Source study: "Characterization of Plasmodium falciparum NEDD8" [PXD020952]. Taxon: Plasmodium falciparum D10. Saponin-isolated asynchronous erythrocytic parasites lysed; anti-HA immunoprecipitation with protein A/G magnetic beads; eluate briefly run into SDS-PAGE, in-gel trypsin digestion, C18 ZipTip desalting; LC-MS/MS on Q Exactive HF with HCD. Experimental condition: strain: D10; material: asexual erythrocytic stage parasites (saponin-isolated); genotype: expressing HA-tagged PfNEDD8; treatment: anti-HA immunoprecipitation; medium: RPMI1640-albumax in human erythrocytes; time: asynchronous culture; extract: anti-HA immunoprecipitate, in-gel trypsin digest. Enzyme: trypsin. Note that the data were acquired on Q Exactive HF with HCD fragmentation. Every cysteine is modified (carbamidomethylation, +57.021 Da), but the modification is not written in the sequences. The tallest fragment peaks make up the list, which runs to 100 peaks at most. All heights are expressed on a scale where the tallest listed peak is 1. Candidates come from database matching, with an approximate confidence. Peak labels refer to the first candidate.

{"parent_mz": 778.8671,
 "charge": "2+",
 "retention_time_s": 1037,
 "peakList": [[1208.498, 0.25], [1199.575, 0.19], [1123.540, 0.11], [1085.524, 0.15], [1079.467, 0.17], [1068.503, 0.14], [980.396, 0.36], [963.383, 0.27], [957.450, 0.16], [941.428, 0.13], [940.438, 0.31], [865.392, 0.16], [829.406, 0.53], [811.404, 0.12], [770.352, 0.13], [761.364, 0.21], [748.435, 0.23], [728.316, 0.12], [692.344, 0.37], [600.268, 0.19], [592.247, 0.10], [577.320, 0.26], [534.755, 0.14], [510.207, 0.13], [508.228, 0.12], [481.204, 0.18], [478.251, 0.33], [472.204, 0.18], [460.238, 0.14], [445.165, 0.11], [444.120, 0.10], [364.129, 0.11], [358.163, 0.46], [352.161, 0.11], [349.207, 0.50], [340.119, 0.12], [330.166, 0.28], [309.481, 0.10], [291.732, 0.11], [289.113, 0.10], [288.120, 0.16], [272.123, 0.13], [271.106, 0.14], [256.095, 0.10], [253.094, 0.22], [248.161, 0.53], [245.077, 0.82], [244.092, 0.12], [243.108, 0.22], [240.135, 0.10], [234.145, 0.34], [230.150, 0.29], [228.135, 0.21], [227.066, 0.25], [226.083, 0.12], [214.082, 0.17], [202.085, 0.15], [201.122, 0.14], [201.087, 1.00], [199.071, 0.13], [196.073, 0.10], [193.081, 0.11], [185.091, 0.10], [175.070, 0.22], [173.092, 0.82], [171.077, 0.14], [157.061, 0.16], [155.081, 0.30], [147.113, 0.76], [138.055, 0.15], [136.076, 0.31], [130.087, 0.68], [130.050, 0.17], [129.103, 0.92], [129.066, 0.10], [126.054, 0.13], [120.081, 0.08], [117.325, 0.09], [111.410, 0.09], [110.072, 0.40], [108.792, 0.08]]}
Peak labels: y1 at 147.113; y2 at 248.161; y3 at 349.207; y4 at 478.251; y5 at 577.320; y6 at 692.344; y7 at 829.406; y8 at 957.450; y9 at 1085.524; y10 at 1199.575; b2 at 245.077; b3 at 358.163; b4 at 472.204; b5 at 600.268; b6 at 728.316; b7 at 865.392; b8 at 980.396; b9 at 1079.467; b10 at 1208.498; y1-H2O at 129.103; y1-NH3 at 130.087; y2-H2O at 230.150; y4-H2O at 460.238; y7-H2O at 811.404; y8-NH3 at 940.438; y9-NH3 at 1068.503; y9-NH3^2 at 534.755; b2-H2O at 227.066; b8-NH3 at 963.383; a3 at 330.166; p-NH3^2 at 770.352; internal LN at 228.135; internal NQ at 243.108; internal HD at 253.094; internal HDV at 352.161; internal HDVE at 481.204; internal NQQH at 508.228; Imm-H at 110.072
Peptide call: [+27.9949]-SELNQQHDVETTK
Posterior probability: 85%
Molecular formula: C63H101N19O27
Error: +5.3 ppm
Bonds covered: 11 of 12
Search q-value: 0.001
From protein: 40S ribosomal protein S6 (PF3D7_1342000, Q8IDR9)
Position in protein: 217-229
Taxon: Plasmodium falciparum